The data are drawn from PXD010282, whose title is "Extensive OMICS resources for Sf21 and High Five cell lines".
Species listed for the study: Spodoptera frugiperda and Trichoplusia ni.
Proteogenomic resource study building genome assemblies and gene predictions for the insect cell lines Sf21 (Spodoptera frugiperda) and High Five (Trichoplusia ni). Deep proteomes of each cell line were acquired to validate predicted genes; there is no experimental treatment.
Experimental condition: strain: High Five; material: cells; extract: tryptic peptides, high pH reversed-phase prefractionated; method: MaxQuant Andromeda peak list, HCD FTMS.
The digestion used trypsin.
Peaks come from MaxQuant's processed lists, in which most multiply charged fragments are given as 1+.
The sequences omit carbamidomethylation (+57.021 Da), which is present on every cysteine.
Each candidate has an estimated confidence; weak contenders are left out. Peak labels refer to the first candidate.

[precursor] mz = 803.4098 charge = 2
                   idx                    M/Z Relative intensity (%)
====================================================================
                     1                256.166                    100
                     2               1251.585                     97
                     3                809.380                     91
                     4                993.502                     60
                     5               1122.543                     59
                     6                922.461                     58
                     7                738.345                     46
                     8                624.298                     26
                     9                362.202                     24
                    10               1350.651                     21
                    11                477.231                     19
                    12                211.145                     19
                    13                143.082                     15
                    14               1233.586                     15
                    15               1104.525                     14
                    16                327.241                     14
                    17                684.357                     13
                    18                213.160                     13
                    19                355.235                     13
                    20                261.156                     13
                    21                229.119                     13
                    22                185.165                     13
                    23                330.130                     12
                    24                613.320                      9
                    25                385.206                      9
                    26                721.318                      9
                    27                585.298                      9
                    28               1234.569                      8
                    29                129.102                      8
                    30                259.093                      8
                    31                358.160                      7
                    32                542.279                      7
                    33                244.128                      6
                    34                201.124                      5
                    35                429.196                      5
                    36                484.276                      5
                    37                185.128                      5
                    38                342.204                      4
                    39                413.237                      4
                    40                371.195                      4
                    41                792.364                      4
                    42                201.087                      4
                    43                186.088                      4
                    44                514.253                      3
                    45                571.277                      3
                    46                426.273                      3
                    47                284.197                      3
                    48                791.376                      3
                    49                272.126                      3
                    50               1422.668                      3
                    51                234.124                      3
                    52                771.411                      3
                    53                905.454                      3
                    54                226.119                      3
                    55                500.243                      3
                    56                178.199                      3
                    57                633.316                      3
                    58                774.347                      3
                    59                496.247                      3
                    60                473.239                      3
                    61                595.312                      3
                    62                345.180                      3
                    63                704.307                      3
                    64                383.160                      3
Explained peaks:
261.156 → y2 +NK
362.202 → y3 +T
477.231 → y4 +D
624.298 → y5 +F
738.345 → y6 +N
809.380 → y7 +A
922.461 → y8 +I
993.502 → y9 +A
1122.543 → y10 +E
1251.585 → y11 +E
1350.651 → y12 +V
143.082 → b2 +AA
256.166 → b3 +L
355.235 → b4 +V
484.276 → b5 +E
613.320 → b6 +E
684.357 → b7 +A
129.102 → y1-H2O
244.128 → y2-NH3
345.180 → y3-NH3
721.318 → y6-NH3
791.376 → y7-H2O
1104.525 → y10-H2O
1233.586 → y11-H2O
1234.569 → y11-NH3
595.312 → b6-H2O
327.241 → a4
185.128 → AL internal
185.165 → LV-CO internal
186.088 → AN internal
201.087 → EA internal
201.124 → VE-CO internal
213.160 → LV internal
229.119 → VE internal
259.093 → EE internal
284.197 → ALV internal
330.130 → EEA internal
342.204 → LVE internal
358.160 → VEE internal
385.206 → EAIA internal
413.237 → ALVE internal
429.196 → VEEA internal
Rank 1: AALVEEAIANFDTNK
Estimated confidence: very high
Chemical formula: C70H112N18O25; Calculated monoisotopic mass: 1604.8046 Da; Organism: Trichoplusia ni; Precursor neutral mass: 1604.805 Da; Order not shown by the fragments: N14-K15